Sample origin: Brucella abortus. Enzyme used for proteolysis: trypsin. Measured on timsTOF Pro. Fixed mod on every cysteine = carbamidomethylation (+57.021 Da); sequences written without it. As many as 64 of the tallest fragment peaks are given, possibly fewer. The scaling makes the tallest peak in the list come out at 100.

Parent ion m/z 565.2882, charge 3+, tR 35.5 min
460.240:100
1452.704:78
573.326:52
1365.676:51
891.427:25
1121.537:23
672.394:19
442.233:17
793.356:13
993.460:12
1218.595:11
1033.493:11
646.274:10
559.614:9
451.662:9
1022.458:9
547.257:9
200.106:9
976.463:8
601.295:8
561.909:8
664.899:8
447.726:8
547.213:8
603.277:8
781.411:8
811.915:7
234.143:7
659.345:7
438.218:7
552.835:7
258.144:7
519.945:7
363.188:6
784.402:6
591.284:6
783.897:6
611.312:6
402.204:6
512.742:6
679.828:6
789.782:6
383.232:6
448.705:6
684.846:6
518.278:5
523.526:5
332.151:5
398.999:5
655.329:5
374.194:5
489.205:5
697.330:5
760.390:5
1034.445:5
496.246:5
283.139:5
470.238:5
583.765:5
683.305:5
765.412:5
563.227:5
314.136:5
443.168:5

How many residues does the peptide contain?
The peptide has 16 residues.

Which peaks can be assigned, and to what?
234.143 is y2 +SK | 363.188 is y3 +E | 460.240 is y4 +P | 573.326 is y5 +I | 672.394 is y6 +V | 1033.493 is y9 +DDM | 1218.595 is y11 +GK | 1365.676 is y12 +F | 1452.704 is y13 +S | 811.915 is y15^2+ +GI | 891.427 is b9 | 1022.458 is b10 +M | 1121.537 is b11 +V | 442.233 is y4-18 | 601.295 is y11-17^2+ | 559.614 is precursor-17^3+ | 258.144 is int(GIS) | 314.136 is int(PES)

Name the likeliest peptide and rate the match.
AGISFGKDDMVIPESK, 99%

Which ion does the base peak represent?
At m/z 460.240 the ion is y4, which denotes the last 4 residues (PESK), charge 1+.